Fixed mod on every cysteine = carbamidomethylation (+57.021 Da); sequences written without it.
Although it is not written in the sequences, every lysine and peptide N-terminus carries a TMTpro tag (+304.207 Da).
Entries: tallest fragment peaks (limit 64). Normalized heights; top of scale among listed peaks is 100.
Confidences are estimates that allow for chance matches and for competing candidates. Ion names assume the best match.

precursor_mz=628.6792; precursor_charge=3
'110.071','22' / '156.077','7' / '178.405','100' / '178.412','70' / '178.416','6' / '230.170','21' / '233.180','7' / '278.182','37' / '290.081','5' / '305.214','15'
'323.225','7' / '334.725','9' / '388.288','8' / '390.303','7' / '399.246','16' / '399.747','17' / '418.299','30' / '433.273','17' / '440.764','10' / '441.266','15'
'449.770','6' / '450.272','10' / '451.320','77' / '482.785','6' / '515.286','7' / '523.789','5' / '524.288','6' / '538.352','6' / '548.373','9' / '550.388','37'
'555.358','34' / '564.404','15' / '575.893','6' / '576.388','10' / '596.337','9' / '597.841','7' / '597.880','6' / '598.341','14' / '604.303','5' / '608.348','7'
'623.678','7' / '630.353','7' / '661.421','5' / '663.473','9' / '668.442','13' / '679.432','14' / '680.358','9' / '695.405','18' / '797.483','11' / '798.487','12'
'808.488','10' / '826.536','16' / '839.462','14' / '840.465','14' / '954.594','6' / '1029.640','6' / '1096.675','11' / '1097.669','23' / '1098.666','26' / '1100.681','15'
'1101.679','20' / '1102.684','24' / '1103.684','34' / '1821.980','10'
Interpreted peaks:
451.320 y1 +K
550.388 y2 +V
679.432 y3 +E
839.462 y4 +C
418.299 b1 +I
555.358 b2 +H
278.182 b2++
668.442 b3 +L
334.725 b3++
797.483 b4 +E
399.246 b4++
449.770 b5++ +T
661.421 y3-H2O
440.764 b5-H2O++
390.303 a1
110.071 imm(H)
305.214 tag ion
840.465 y4 M+1
Proposed peptide: IHLETM[Oxidation]CEVK
ID confidence: confident, 99%
Chemical formula: C69[13C]14H140N16[15N]4O24S2; Precursor error: +0.8 ppm; Explained intensity: 35%; Protein match: Pyridine nucleotide-disulfide oxidoreductase domain-containing protein 1 (PYROXD1, Q8WU10); Residues: 255-264; Neutral mass: 1883.016 Da; Stretches of unproven order: none

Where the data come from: Organism(s): Homo sapiens. Conditions of this sample: strain: HCT116; material: cell lysate; extract: soluble fraction after 48-58 °C heat gradient; multiplexed treatments: water control, O-acetyl-ADP-ribose, ADP-ribose, nicotinamide, NAD, AMP (1 mM each). The proteins underwent trypsin digestion. Mass spectrometer Orbitrap Fusion Lumos, fragmentation HCD.